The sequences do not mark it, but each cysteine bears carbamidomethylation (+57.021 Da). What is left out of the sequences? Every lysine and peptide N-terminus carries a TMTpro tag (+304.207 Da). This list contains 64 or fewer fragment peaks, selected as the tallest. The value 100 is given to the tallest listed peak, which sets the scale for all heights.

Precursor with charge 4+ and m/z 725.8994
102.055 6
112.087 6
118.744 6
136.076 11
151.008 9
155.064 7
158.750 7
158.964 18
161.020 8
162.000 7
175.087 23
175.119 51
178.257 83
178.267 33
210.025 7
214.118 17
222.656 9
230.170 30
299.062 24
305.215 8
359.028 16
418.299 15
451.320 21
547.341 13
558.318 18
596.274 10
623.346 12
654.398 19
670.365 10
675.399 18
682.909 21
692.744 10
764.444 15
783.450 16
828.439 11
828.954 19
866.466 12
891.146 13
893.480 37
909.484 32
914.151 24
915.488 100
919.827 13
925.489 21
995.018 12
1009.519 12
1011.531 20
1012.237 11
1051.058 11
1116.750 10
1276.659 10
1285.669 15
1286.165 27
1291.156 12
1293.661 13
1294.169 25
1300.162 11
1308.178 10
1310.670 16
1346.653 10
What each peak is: y1 (175.119), b10++ (893.480), b17+++ (909.484), b16++ isotope (1286.165), b7++ (682.909), b9++ (828.954), b6++ (654.398), b3 (675.399), y8++ (558.318), y6-NH3 (783.450), b1 (418.299), b16++ (1285.669), b8++ (764.444), b2 (547.341), y17+++ (828.439), b12++ (1051.058), imm. Y (136.076), y5-NH3 (670.365), y3++ (222.656), cleaved tag (305.215), imm. E (102.055), imm. R-NH3 (112.087)
First choice: LEQAEKGYEEW(ox)LLNEIRR
Est. probability: 75%
Observed mass: 2899.568 Da

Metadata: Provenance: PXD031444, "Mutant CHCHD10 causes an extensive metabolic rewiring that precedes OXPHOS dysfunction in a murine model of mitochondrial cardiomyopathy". Taxonomy: Mus musculus. The sample: material: heart. Peptides were generated by digestion with trypsin. Instrument used: Orbitrap Fusion Lumos. Fragmentation used: HCD.